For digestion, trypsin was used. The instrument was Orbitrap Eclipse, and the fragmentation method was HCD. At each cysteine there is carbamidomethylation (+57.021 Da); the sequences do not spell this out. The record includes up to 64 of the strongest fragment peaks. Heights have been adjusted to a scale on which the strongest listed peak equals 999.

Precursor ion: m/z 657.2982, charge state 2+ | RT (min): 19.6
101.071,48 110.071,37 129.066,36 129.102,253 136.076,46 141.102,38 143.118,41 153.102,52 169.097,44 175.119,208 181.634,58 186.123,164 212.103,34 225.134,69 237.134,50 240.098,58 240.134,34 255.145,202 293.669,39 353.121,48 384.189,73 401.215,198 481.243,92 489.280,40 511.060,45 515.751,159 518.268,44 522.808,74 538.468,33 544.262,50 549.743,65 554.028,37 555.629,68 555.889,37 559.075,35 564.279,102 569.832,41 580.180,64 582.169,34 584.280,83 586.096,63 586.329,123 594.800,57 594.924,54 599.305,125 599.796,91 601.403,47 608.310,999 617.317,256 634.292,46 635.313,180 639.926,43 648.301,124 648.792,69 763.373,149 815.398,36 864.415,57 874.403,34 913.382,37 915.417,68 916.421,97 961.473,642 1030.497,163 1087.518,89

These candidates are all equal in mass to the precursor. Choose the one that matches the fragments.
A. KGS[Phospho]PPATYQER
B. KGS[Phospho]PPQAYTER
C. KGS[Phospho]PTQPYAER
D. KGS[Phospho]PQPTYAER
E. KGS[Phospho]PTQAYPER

The answer is KGS[Phospho]PTQAYPER, option E. How many b and y ions does each candidate match? 7 for A, 7 for B, 8 for C, 6 for D and 11 for E.

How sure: 0.99
Fragment matches:
- 175.119: y1
- 401.215: y3
- 564.279: y4
- 635.313: y5
- 763.373: y6
- 864.415: y7
- 961.473: y8
- 481.243: y8++
- 186.123: b2
- 353.121: b3
- 913.382: b8
- 384.189: y3-NH3
- 1030.497: y9-H3PO4
- 515.751: y9-H3PO4++
- 1087.518: y10-H3PO4
- 544.262: y10-H3PO4++
- 169.097: b2-NH3
- 255.145: b3-H3PO4
- 815.398: b8-H3PO4
- 608.310: precursor-H3PO4++
- 101.071: imm Q
- 136.076: imm Y